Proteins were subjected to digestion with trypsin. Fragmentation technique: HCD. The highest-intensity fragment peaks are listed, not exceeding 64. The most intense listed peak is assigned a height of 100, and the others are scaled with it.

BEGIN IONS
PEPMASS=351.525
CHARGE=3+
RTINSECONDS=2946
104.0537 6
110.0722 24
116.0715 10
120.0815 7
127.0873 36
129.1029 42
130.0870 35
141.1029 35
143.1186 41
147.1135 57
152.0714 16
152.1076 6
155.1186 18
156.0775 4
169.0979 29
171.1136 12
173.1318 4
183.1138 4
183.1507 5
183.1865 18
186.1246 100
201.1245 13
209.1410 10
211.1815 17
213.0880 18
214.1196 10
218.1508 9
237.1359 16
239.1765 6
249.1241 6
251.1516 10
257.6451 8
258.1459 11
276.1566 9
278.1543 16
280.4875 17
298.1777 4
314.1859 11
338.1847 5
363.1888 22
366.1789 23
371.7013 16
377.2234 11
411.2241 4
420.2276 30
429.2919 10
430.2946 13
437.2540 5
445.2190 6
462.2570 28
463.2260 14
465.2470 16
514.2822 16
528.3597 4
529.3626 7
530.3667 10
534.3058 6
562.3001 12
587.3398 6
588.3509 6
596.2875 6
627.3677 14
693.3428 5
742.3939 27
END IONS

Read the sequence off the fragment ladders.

Given a precursor m/z of 351.525 and a charge of 3+, the neutral mass equals 1051.553 Da.

y-ion ladder, read starting at the C-terminus, from H2O plus a proton (19.018):
y1 147.1135: +128.0957 = K
y2 278.1543: +131.0408 = M
y3 377.2234: +99.0691 = V
y4 514.2822: +137.0588 = H
y5 627.3677: +113.0855 = L/I
y6 742.3939: +115.0262 = possibly D
What remains between the final y ion and the whole peptide (MH+)? 310.17 = a gap that this step does not resolve

Sequence with mass gaps: <310.17><115.0262>LHVMK. Read L as L or I.

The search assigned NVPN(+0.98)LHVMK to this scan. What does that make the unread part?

310.17: NVP, 310.164 by calculation
115.0262: N(+0.98), 115.027 by calculation
Total: 1051.548 Da calculated, 1051.553 Da from the precursor.

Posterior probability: 99%
Identified fragments:
104.0537  imm M
110.0722  imm H
129.1029  y1-H2O
130.0870  y1-NH3
147.1135  y1
186.1246  a2
214.1196  b2
257.6451  y4 2+
278.1543  y2
280.4875  y7 3+
314.1859  y5 2+
363.1888  y6-NH3 2+
366.1789  int(N(+0.98)LH)
371.7013  y6 2+
377.2234  y3
420.2276  y7 2+
445.2190  b8-NH3 2+
465.2470  int(N(+0.98)LHV)
514.2822  y4
562.3001  int(PN(+0.98)LHV)
627.3677  y5
693.3428  int(PN(+0.98)LHVM)
742.3939  y6